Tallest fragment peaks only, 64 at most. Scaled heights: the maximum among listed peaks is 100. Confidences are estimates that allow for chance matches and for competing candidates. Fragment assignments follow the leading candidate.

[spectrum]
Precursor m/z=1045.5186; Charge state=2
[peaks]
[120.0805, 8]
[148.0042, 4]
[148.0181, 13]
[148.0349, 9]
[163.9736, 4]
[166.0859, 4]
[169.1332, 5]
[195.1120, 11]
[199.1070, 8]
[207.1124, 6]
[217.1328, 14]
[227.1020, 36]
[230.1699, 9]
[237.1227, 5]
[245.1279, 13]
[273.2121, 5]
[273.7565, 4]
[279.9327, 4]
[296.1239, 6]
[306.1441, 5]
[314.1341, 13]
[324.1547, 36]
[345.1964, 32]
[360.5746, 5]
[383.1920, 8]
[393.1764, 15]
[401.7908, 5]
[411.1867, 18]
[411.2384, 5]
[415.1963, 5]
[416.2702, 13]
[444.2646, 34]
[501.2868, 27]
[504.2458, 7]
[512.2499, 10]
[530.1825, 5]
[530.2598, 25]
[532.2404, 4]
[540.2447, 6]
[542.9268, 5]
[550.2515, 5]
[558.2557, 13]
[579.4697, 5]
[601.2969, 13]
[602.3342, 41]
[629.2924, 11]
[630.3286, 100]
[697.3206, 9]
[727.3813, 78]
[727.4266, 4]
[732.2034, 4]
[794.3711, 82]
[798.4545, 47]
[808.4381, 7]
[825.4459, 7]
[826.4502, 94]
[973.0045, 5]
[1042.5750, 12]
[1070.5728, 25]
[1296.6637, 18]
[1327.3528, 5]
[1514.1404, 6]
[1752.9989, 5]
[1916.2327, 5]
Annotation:
y1 166.0859
y2 237.1227
y6 697.3206
y7 794.3711
b1 345.1964
b2 444.2646
b3 501.2868
b4 630.3286
b5 727.3813
b6 826.4502
b8 1070.5728
b10 1296.6637
b6-H2O 808.4381
a2 416.2702
a4 602.3342
a6 798.4545
a8 1042.5750
internal-PP 195.1120
internal-EP-CO 199.1070
internal-PF-CO 217.1328
internal-EP 227.1020
internal-PF 245.1279
internal-PES-H2O 296.1239
internal-SFA 306.1441
internal-PES 314.1341
internal-PEP 324.1547
internal-VGEP 383.1920
internal-PPES 411.1867
internal-PESFA 532.2404
internal-PEPPE 550.2515
internal-PPESF 558.2557
internal-PPESFA 629.2924
imm. F 120.0805
whole tag 230.1699
Sequences that fit:
- [TMT6plex]-DVGEPVPFPEPPESFAF 0.98
Modified residues: a TMT 6/10/11-plex tag on the N-terminus | Precursor mass error: -1.0 ppm | Intensity explained: 80% | Bond coverage: 11 of 16 | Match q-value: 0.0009 | From protein: Leucine-rich PPR motif-containing protein, mitochondrial (Lrpprc, Q6PB66) | Protein's organism: Mus musculus | Precursor neutral mass: 2089.023 Da | Termini: one end was not made by the enzyme

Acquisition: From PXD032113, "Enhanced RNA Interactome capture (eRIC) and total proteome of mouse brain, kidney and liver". Origin (species): Mus musculus. Proteins were cut into peptides with trypsin. What were the spectra measured on? Orbitrap Fusion Lumos.